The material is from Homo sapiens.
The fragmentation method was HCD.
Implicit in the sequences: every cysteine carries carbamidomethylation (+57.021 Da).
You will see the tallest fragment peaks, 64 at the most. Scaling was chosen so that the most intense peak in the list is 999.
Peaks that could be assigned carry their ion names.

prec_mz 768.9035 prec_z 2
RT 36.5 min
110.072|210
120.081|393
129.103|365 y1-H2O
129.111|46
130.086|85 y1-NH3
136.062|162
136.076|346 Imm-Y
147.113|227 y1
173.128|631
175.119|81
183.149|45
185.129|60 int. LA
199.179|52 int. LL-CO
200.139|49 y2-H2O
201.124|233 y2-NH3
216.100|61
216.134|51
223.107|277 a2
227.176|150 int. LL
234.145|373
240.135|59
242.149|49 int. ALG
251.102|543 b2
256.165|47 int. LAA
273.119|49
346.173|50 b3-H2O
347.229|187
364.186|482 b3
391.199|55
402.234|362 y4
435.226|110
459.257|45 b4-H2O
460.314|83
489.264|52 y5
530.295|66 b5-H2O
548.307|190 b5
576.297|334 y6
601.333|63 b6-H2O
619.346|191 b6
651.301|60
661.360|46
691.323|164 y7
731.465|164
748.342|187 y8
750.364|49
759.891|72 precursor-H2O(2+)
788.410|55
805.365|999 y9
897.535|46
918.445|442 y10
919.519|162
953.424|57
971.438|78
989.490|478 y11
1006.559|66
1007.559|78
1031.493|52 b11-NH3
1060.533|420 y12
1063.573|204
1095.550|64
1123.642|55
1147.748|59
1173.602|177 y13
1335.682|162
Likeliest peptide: SYLLAALGGN[+0.9840]SSPSAK
Confidence: 0.90
Modified residues: deamidation on N10 | Elemental formula: C67H109N17O24 | Monoisotopic mass: 1535.7831 Da | Share of listed intensity explained: 65% | Protein: Large ribosomal subunit protein P2 (RPLP2, P05387) | Protein positions: 6-21 | Taxon: Homo sapiens | Observed mass: 1535.792 Da